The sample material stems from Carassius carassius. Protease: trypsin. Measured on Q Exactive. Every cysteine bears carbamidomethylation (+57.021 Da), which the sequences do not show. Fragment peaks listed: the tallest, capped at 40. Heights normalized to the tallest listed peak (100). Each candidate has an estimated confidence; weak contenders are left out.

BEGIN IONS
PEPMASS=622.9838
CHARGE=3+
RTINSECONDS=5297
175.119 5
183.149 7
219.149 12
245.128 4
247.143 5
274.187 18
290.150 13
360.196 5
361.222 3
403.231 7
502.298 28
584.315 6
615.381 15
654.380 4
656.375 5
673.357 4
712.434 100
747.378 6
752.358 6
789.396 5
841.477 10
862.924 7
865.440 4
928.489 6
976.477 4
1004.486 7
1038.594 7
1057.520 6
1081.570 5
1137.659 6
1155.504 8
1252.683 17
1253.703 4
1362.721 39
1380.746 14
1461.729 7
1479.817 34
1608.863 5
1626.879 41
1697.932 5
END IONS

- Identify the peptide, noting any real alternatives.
  AAFVQDVS[+79.9663]KEPIVEVR 99%

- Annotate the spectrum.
  y1 175.119
y2 274.187
y3 403.231
y4 502.298
y5 615.381
y6 712.434
y7 841.477
y13(2+) 789.396
b3 290.150
b10 1155.504
y9-H3PO4 1038.594
y10-H3PO4 1137.659
y11-H3PO4 1252.683
y12-H3PO4 1380.746
y13-H3PO4 1479.817
y14-H3PO4 1626.879
y15-H3PO4 1697.932
b9-H3PO4 928.489
internal FV-CO 219.149
internal FV 247.143